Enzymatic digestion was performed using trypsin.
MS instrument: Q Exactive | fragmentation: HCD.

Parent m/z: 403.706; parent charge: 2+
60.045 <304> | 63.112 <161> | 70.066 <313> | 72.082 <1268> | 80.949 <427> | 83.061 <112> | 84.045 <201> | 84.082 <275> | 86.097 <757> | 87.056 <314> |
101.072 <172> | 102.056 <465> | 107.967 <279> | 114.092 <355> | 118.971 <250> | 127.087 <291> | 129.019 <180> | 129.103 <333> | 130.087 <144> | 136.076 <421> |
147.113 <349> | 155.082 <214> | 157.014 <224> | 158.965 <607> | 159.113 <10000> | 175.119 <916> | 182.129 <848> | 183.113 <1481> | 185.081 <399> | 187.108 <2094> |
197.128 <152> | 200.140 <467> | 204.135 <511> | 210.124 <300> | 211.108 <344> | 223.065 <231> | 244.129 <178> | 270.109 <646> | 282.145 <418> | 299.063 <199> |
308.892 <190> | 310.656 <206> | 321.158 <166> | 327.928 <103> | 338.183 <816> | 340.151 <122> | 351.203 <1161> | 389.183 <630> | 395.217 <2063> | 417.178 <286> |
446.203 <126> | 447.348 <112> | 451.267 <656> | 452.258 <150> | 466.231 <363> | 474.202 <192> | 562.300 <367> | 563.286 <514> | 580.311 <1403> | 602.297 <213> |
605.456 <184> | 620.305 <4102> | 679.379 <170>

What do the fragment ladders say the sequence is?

Precursor (2+) at m/z 403.706: neutral mass 805.397 Da.

y-ion series, C-terminus onward, starting at 19.018 (water plus a proton):
y1 147.113: +128.095 = K
y2 204.135: +57.022 = G
y3 351.203: +147.068 = F
y4 466.231: +115.028 = D
y5 563.286: +97.055 = P
y6 620.305: +57.019 = G
Final y -> MH+: 186.10 = a gap that may be S + V (this step gives no order)

b-ion series, N-terminus onward, starting at 1.007 (a proton):
b2 187.108: +186.101 = a gap that may be S + V (this step gives no order)
b3 244.129: +57.021 = G

That gives {186.101}GPDFGK; these steps do not settle the rest.

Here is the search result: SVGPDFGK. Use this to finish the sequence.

SV weighs 186.100, for the gap of 186.101.
The peptide's calculated mass is 805.397 Da.

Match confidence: very strong, 99%
Peak annotations: 147.113 is y1 +K, 204.135 is y2 +G, 351.203 is y3 +F, 466.231 is y4 +D, 563.286 is y5 +P, 282.145 is y5²⁺, 620.305 is y6 +G, 310.656 is y6²⁺, 187.108 is b2 +SV, 244.129 is b3 +G, 129.103 is y1-H2O, 130.087 is y1-NH3, 602.297 is y6-H2O, 60.045 is a1, 159.113 is a2, 127.087 is int(GP-CO), 155.082 is int(GP), 270.109 is int(GPD), 417.178 is int(GPDF), 70.066 is Imm-P, 72.082 is Imm-V, 84.082 is Imm-K-NH3